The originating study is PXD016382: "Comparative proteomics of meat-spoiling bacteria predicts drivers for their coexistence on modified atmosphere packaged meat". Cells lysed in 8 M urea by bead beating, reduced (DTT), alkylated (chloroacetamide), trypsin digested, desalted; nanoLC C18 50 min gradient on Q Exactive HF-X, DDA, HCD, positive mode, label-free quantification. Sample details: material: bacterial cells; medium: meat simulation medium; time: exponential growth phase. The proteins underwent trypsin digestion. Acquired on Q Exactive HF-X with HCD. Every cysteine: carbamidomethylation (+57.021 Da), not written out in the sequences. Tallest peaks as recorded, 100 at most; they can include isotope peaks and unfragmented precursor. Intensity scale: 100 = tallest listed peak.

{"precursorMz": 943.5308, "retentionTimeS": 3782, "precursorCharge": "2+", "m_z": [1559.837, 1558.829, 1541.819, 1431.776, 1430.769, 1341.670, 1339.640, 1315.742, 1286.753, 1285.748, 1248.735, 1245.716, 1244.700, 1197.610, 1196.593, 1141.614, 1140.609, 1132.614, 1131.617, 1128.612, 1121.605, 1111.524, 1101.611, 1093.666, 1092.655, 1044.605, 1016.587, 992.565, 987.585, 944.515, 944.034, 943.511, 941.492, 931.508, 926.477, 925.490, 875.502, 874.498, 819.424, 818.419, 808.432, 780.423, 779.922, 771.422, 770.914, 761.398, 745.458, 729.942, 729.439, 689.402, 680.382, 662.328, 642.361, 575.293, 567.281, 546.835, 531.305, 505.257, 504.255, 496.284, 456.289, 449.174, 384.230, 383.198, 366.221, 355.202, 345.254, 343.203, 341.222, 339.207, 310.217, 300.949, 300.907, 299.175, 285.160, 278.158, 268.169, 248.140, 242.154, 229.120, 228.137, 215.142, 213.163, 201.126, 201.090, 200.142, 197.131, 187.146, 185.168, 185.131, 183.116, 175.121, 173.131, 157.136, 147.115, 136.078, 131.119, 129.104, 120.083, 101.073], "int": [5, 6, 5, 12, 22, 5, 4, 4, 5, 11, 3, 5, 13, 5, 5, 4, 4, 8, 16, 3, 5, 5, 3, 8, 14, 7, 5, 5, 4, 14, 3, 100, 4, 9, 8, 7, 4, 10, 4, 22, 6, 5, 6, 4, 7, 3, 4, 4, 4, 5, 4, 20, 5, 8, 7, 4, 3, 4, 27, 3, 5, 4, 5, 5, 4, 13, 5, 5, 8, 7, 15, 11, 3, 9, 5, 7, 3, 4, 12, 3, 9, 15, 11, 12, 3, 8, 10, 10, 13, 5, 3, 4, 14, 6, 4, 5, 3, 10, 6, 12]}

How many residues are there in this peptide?
A total of 18 residues.

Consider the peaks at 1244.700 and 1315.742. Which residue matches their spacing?
Taking the difference yields 71.042, in agreement with alanine (A), residue mass 71.037.

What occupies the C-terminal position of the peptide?
Methionine [M].

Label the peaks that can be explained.
278.158 y2 +KM, 504.255 y4 +PE, 575.293 y5 +A, 662.328 y6 +S, 761.398 y7 +V, 818.419 y8 +G, 931.508 y9 +I, 1044.605 y10 +L, 1131.617 y11 +S, 1244.700 y12 +L, 1315.742 y13 +A, 1430.769 y14 +N[Deamidated], 1558.829 y15 +Q, 779.922 y15++, 215.142 b2 +IT, 456.289 b4 +LQ, 642.361 b6 +N[Deamidated]A, 1541.819 y15-NH3, 770.914 y15-H2O++, 197.131 b2-H2O, 310.217 b3-H2O, 187.146 a2, 343.203 internal TLQ, 355.202 internal PEK, 101.073 Imm-Q, 505.257 y4 M+1, 771.422 y15-H2O++ M+1, 780.423 y15++ M+1, 819.424 y8 M+1, 1132.614 y11 M+1, 1431.776 y14 M+1, 1559.837 y15 M+1

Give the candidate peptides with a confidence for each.
ITLQN[Deamidated]ALSLIGVSAPEKM
Reliability: 99%